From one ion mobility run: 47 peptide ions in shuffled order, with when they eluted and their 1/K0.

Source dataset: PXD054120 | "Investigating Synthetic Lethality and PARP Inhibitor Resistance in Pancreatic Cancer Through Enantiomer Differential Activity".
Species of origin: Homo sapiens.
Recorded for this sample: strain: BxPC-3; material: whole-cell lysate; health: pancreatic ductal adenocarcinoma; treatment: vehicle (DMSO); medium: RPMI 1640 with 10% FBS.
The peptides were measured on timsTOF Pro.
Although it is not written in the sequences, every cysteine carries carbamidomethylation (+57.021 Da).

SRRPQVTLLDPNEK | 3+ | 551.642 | 21.0 min | 0.834
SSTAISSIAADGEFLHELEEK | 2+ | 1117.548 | 45.1 min | 1.337
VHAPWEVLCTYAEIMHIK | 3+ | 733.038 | 51.6 min | 0.994
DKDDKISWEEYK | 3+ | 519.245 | 23.8 min | 0.805
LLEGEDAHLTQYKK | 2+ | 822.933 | 21.6 min | 1.077
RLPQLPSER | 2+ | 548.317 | 21.9 min | 0.891
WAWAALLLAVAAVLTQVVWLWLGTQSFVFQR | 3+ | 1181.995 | 59.2 min | 1.381
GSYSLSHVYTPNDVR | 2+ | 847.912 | 27.1 min | 1.075
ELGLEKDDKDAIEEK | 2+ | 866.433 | 21.8 min | 1.109
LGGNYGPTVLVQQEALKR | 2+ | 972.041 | 33.2 min | 1.201
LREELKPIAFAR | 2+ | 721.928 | 26.4 min | 1.016
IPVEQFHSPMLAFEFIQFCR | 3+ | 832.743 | 54.6 min | 0.962
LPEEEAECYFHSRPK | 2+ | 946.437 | 25.6 min | 1.145
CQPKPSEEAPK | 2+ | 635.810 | 11.5 min | 0.933
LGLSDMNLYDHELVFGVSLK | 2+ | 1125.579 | 51.8 min | 1.300
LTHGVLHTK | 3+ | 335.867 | 7.8 min | 0.687
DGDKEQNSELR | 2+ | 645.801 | 11.6 min | 0.922
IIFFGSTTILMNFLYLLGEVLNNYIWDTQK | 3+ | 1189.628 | 58.9 min | 1.350
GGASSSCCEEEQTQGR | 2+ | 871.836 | 12.2 min | 1.026
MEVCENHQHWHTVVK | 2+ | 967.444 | 17.7 min | 1.140
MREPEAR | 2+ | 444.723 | 10.8 min | 0.795
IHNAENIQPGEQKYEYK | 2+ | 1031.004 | 18.5 min | 1.169
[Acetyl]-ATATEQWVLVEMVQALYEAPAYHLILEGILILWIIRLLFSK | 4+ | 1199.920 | 58.9 min | 1.328
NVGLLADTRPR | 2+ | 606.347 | 22.8 min | 0.951
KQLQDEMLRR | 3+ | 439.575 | 16.9 min | 0.738
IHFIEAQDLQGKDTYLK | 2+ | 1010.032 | 32.8 min | 1.228
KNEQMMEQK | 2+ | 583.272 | 10.6 min | 0.889
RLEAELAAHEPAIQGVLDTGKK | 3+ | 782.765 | 32.0 min | 1.035
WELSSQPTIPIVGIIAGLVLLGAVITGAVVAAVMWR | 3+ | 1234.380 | 59.5 min | 1.221
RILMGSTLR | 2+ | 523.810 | 21.0 min | 0.883
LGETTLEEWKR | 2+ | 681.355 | 27.3 min | 0.994
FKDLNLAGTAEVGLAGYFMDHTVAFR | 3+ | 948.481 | 52.6 min | 1.161
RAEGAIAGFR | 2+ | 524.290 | 18.2 min | 0.856
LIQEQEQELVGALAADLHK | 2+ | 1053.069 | 46.8 min | 1.256
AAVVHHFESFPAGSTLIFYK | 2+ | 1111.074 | 38.4 min | 1.252
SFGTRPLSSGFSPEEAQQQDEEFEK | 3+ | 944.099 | 33.7 min | 0.973
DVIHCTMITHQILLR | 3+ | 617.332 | 36.0 min | 0.894
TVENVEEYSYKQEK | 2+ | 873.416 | 20.4 min | 1.086
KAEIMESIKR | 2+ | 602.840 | 15.8 min | 0.899
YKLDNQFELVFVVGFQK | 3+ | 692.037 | 58.6 min | 0.937
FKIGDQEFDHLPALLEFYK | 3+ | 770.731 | 50.7 min | 0.949
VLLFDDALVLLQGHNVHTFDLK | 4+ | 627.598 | 55.0 min | 0.904
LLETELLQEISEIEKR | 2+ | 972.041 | 51.9 min | 1.254
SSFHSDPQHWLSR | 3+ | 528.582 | 25.2 min | 0.792
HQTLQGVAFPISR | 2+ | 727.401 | 30.9 min | 1.011
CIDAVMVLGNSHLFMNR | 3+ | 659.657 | 45.2 min | 0.981
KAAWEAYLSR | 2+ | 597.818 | 30.1 min | 0.929